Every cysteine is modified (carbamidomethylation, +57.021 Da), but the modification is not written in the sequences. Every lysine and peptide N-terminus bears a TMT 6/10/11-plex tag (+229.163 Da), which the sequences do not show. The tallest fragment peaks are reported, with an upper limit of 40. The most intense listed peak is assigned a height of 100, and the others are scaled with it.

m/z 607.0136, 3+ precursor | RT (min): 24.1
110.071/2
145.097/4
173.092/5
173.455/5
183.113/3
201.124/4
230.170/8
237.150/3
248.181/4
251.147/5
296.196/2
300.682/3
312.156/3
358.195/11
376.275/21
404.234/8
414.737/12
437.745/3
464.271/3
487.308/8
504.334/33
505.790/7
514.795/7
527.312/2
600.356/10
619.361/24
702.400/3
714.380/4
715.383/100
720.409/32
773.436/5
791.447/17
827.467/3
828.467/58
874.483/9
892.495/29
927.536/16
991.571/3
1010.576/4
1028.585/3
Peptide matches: {"SSPVDLVTATDQK": "confident"}
Modified residues: only the fixed ones
Molecular formula: C73[13C]8H137N17[15N]2O27
Share of listed intensity explained: 85%
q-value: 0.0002
Organism: Homo sapiens
Measured neutral mass: 1818.019 Da
Stretches of unproven order: S1-S2, P3-V4
Peaks accounted for: 145.097: int TA-28, 173.092: int TA, 183.113: int VT-18, 201.124: int VT, 230.170: tag ion, 312.156: int PVD, 376.275: y1, 404.234: b2, 437.745: y6-18(2+), 487.308: y2-17, 504.334: y2, 600.356: b4, 619.361: y3, 702.400: y4-18, 715.383: b5, 720.409: y4, 773.436: y5-18, 791.447: y5, 828.467: b6, 874.483: y6-18, 892.495: y6, 927.536: b7, 991.571: y7, 1010.576: b8-18, 1028.585: b8

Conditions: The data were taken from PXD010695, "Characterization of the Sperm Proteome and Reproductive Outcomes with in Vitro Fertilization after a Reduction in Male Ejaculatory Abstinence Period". The sample under study is from Homo sapiens. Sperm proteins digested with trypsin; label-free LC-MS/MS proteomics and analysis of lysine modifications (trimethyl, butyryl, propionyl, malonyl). Digestion protease: trypsin. Instrument = Orbitrap Fusion; fragmentation = HCD.